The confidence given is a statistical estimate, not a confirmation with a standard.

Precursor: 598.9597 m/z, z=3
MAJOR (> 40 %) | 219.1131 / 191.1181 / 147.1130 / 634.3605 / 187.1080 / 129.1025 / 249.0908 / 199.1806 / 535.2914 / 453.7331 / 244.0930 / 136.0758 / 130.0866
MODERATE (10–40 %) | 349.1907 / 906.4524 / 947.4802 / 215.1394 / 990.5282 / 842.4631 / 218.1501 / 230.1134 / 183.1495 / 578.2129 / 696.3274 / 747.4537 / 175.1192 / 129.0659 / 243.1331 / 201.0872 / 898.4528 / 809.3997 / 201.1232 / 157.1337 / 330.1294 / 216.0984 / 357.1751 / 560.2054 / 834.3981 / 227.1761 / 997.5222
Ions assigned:
147.1130,y1 +K
218.1501,y2 +A
349.1907,y3 +M
535.2914,y4 +K[Carboxymethyl]
634.3605,y5 +V
990.5282,y8 +DQI
249.0908,b2 +M[Oxidation]T
578.2129,b5 +AEE
129.1025,y1-H2O
130.0866,y1-NH3
201.1232,y2-NH3
560.2054,b5-H2O
330.1294,int(AEE)
357.1751,int(EVQ)
Interpretation: M[Oxidation]TAEEVQDQIVK[Carboxymethyl]MAK, 75%
Observed mass: 1793.857 Da

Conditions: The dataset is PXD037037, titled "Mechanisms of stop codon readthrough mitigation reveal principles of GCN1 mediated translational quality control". Species in the dataset: Caenorhabditis elegans and Homo sapiens. The peptides come from proteins digested with trypsin. Which instrument and fragmentation? Q Exactive HF and HCD.